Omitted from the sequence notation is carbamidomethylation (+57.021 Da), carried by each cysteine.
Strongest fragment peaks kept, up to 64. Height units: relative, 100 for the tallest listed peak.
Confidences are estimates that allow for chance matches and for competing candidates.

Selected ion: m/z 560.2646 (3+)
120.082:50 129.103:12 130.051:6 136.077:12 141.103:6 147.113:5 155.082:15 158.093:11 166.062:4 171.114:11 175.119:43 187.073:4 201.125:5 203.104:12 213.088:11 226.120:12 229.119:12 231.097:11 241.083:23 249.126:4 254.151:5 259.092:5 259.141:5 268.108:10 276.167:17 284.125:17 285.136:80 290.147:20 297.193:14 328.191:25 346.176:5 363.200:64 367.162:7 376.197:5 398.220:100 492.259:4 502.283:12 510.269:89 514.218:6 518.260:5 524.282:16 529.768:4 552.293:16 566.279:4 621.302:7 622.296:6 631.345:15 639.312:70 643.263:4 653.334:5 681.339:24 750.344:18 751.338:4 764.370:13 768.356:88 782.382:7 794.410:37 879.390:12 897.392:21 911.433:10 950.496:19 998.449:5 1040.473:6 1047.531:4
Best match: FHLPGETEEEFSTR
ID confidence: 0.99
Lower-ranked matches: none
Mods: none | Formula: C74H107N19O26 | Error: +5.1 ppm | Backbone bonds with an ion: 11 of 13 | Precursor neutral mass: 1677.772 Da
Matched peaks:
imm. F	120.082
internal PG	155.082
y1-NH3	158.093
y1	175.119
internal GE	187.073
internal ET-CO	203.104
internal ET-H2O	213.088
internal ET	231.097
internal EE-H2O	241.083
internal EE	259.092
y2-NH3	259.141
y2	276.167
internal PGE	284.125
b2	285.136
y3-NH3	346.176
y3	363.200
b3	398.220
y4-H2O	492.259
y4	510.269
internal PGETE	514.218
b5	552.293
y5-H2O	621.302
y5	639.312
internal PGETEE	643.263
b6	681.339
y6-H2O	750.344
b7-H2O	764.370
y6	768.356
b7	782.382
y7-H2O	879.390
y7	897.392
b8	911.433
y8	998.449
b9	1040.473

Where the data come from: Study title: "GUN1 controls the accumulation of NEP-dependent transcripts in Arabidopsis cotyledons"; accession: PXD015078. The origin of the sample is Arabidopsis thaliana. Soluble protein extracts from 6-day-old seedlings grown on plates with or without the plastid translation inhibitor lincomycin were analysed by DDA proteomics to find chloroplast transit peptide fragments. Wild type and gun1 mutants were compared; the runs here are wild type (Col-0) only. Experimental condition: strain: Col-0; genotype: wild type; material: seedlings (cotyledons); treatment: none (no lincomycin); time: 6 days after sowing; extract: soluble protein fraction. The protein sample was treated with trypsin for digestion. Instrument = Q Exactive.